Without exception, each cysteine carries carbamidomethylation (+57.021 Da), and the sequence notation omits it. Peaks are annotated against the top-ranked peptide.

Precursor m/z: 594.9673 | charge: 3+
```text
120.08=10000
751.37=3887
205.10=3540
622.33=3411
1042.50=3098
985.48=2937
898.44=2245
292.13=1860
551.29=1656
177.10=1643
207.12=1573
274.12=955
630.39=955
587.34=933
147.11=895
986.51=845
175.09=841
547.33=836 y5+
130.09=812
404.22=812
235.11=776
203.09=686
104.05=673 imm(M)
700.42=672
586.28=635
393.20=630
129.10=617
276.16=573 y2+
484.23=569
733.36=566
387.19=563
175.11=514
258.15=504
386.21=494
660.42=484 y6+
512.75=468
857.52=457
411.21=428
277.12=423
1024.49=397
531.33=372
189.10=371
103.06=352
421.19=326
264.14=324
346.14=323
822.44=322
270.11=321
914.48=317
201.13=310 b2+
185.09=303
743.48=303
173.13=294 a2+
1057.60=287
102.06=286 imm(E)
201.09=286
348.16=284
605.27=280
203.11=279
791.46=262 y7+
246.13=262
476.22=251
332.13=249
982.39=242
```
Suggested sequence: ISKEEM[Oxidation]EEMLSLATR (confidence 85%); ISKEEMEEM[Oxidation]LSLATR (confidence 5%)
The doubt is over which residue is modified.
Molecular formula: C73H127N19O28S2 | Calculated monoisotopic mass: 1781.8539 Da | Explained intensity: 6% | Bond coverage: 5 of 14 | Source protein: Nitroreductase family protein (ydgI, A0A1D2KAH3) | Residues: 26-40 | Organism: Brochothrix thermosphacta | Precursor neutral mass: 1781.880 Da | Order not fixed by the main ion series: I1-S2, K3-E8, S11-A13, T14-R15
Looks chimeric with: FGSFEAFQEK/2 at m/z 595.29, with y1+ at 147.11 | b2+ at 205.10 | b3+ at 292.13 | y3+ at 404.22 | y4+ at 551.29 | y5+ at 622.33 | y6+ at 751.37 | y7+ at 898.44 | y8+ at 985.48 | y9+ at 1042.50

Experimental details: Sample conditions: material: bacterial cells; medium: meat simulation medium; time: exponential growth phase. Cleavage enzyme: trypsin. Instrument = Q Exactive HF-X; fragmentation = HCD.